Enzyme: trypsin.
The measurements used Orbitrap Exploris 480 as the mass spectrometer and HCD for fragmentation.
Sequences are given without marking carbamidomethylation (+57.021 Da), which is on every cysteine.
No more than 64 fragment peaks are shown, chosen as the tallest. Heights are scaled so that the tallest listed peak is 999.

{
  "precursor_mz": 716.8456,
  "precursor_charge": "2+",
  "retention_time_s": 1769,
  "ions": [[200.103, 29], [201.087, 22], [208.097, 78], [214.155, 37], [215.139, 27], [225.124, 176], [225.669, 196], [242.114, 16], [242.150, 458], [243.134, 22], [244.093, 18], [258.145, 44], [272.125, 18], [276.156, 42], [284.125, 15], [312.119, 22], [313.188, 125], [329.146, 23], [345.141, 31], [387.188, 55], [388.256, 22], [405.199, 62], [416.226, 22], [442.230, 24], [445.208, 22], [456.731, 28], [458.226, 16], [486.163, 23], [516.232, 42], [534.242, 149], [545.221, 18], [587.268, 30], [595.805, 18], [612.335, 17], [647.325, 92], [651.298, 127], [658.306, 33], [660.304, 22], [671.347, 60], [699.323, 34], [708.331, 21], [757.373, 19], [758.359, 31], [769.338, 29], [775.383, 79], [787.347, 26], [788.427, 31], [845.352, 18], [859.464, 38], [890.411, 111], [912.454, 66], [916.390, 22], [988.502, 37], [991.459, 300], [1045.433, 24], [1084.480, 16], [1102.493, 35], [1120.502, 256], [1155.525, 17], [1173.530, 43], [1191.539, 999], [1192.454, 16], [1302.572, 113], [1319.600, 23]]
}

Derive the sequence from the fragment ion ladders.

The precursor ion at m/z 716.8456 carries charge 2+, so its neutral mass is 1431.677 Da.

y fragments, read from the C-terminus, starting with one water and one proton (19.018):
y2 276.156: +257.138 = maybe E + K, or R + T; order not shown
y3 405.199: +129.043 = E
y4 534.242: +129.043 = E
y5 647.325: +113.083 = L/I
y6 775.383: +128.058 = Q
y7 890.411: +115.028 = D
y8 991.459: +101.048 = T
y9 1120.502: +129.043 = E
y10 1191.539: +71.037 = A
y11 1319.600: +128.061 = Q
From the last y ion to the whole peptide (MH+): 113.08 = L/I

We read the b series from the N-terminus, starting from a proton (1.007):
b2 242.150: +241.143 = maybe L/I + Q; order not shown
b3 313.188: +71.038 = A
b4 442.230: +129.042 = E
b6 658.306: +216.076 = maybe D + T, or E + S; order not shown

The steps fix LQAETDQLEE<257.138>, where a mass stands for residues that they leave open. L stands for leucine or isoleucine, which have the same mass.

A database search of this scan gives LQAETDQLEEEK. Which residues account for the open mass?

The gap of 257.138 is EK, calculated 257.138.
Its calculated mass is 1431.673 Da, and the precursor gives 1431.677.

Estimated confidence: secure
Peak assignments: 200.103: internal-QA, 201.087: internal-AE, 214.155: a2, 215.139: internal-LE-CO, 225.124: b2-NH3, 242.150: b2, 243.134: internal-LE, 244.093: internal-DQ, 258.145: y2-H2O, 276.156: y2, 313.188: b3, 329.146: internal-QAE, 345.141: internal-TDQ, 387.188: y3-H2O, 405.199: y3, 442.230: b4, 458.226: internal-TDQL, 516.232: y4-H2O, 534.242: y4, 587.268: y10-H2O(2+), 647.325: y5, 651.298: y11-H2O(2+), 658.306: b6, 660.304: y11(2+), 708.331: precursor-NH3(2+), 757.373: y6-H2O, 758.359: y6-NH3, 769.338: b7-NH3, 775.383: y6, 890.411: y7, 991.459: y8, 1102.493: y9-H2O, 1120.502: y9, 1173.530: y10-H2O, 1191.539: y10, 1302.572: y11-NH3, 1319.600: y11